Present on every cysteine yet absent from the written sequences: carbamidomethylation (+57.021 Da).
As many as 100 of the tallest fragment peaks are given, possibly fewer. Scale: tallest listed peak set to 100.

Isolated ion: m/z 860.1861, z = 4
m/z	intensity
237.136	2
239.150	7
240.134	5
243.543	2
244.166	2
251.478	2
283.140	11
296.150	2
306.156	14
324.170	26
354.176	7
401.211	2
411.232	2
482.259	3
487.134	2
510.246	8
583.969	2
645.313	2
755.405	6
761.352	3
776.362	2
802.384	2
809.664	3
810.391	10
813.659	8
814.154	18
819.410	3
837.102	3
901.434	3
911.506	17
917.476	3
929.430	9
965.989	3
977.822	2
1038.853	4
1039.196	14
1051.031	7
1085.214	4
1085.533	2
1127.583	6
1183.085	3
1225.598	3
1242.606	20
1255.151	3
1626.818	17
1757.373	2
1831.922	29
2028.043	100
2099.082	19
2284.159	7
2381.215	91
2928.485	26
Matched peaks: no assignments
Peptide: unidentified
Neutral mass: 3436.715 Da

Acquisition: The specimen is from Homo sapiens. Protease: trypsin. Measured on Q Exactive. Note that fragments of known charge are reported as if singly charged.